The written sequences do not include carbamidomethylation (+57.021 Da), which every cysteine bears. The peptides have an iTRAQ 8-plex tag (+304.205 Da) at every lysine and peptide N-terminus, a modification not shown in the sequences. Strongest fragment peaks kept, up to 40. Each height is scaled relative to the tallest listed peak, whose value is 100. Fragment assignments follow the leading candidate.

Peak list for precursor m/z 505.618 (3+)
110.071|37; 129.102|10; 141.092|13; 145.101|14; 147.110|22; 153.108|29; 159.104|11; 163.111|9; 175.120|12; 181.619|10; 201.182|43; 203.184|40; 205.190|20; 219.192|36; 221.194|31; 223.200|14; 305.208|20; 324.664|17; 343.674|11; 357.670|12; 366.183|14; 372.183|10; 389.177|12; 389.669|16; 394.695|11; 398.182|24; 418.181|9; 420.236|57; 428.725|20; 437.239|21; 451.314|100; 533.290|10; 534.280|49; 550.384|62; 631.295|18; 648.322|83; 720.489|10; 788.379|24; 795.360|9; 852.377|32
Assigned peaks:
420.236  b1
451.314  y1
534.280  b2
550.384  y2
631.295  b3-17
648.322  b3
720.489  y4
788.379  b5-64
795.360  b4
852.377  b5
Best hit: DNNM(ox)GLVK [99%]
Chemical formula: C50[13C]14H111N17[15N]2O20S; Theoretical neutral mass: 1513.8384 Da; Share of listed intensity explained: 44%; Backbone bonds with an ion: 7 of 7; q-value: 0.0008; Measured neutral mass: 1513.832 Da; Residues the ladder does not order: none

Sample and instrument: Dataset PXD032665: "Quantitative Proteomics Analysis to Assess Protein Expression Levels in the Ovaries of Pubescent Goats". The sample derives from Capra hircus. Conditions of this sample: strain: Anhui white goat; material: ovary; itraq mix: prepubertal and pubertal ovaries. Digested with trypsin. The instrument was Q Exactive HF.